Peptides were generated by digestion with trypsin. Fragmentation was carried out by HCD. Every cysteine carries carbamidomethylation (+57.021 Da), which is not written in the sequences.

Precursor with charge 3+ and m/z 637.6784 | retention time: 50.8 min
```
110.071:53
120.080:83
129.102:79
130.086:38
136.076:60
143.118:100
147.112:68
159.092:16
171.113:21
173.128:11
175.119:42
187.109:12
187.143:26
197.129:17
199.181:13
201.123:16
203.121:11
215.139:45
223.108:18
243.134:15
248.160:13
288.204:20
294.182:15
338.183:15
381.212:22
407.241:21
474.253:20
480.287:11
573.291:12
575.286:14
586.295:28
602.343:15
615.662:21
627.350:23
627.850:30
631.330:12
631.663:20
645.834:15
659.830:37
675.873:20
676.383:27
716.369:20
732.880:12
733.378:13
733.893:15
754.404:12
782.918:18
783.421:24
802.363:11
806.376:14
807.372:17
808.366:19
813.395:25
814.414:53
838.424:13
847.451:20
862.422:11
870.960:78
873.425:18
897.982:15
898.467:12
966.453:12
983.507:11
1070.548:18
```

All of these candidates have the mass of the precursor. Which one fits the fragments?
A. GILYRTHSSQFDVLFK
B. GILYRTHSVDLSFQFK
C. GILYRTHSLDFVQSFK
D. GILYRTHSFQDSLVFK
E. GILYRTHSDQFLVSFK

E fits best. b and y ions with a match: 9 for A, 8 for B, 9 for C, 10 for D and 13 for E.

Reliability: fairly high
Interpreted peaks:
| m/z | ion |
|---|---|
| 143.118 | a(2) |
| 120.080 | Imm-F |
| 129.102 | y(1)-H2O |
| 870.960 | y(14)++ |
| 147.112 | y(1) |
| 136.076 | Imm-Y |
| 110.071 | Imm-H |
| 814.414 | y(13)++ |
| 130.086 | y(1)-NH3 |
| 659.830 | b(11)++ |
| 586.295 | b(10)++ |
| 381.212 | y(3) |
| 171.113 | b(2) |
| 631.663 | p-H2O+++ |
| 716.369 | b(12)++ |
| 1070.548 | y(9) |
| 294.182 | y(2) |
| 645.834 | y(11)-H2O++ |
| 733.378 | y(12)++ 13C |
| 732.880 | y(12)++ |
| 187.109 | internal VS |
| 480.287 | y(4) |
| 983.507 | y(8) |